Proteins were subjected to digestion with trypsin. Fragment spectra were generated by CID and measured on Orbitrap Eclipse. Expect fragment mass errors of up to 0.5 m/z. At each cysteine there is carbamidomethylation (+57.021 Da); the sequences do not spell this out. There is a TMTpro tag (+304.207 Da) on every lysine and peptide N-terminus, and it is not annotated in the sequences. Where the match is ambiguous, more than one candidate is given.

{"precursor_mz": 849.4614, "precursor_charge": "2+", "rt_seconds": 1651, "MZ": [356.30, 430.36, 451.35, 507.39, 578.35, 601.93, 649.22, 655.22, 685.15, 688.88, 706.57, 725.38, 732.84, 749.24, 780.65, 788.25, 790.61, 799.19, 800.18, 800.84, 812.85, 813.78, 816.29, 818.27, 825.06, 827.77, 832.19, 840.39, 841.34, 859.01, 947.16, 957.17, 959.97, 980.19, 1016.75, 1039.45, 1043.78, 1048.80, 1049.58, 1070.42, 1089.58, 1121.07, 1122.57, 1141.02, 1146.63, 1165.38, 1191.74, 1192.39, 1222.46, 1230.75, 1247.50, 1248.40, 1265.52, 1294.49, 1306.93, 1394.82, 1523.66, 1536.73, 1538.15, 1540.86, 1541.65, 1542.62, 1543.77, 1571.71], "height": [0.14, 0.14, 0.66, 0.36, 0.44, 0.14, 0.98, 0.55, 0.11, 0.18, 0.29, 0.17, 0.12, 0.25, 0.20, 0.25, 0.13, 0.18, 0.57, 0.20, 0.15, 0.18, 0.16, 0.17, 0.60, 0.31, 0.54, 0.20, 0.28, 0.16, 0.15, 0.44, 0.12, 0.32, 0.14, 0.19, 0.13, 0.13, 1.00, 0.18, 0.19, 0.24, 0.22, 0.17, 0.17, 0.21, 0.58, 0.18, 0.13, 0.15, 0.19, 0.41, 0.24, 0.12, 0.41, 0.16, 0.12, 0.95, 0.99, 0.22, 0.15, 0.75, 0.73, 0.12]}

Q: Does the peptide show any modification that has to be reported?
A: No, nothing to report.

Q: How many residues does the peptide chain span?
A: The peptide has 14 residues.

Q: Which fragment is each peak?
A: 430.36: y4+, 507.39: b2+, 578.35: b3+, 649.22: b4+, 655.22: y6+, 840.39: prec-H2O++, 841.34: prec-NH3++, 1043.78: b8+, 1049.58: y10+, 1122.57: b9-H2O+, 1191.74: y12+, 1306.93: y13+

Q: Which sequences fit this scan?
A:
#1 SDAAPTPVPQSAPR [firm, 99%]

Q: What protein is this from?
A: Eukaryotic translation initiation factor 2A (Eif2a, Q8BJW6), residues 503 to 516.

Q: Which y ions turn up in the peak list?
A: y4, y6, y10, y12 and y13.

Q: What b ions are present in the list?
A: b2, b3, b4 and b8.

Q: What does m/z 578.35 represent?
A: You are looking at b3+ at m/z 578.35, which corresponds to the first 3 residues (SDA), charge 1+.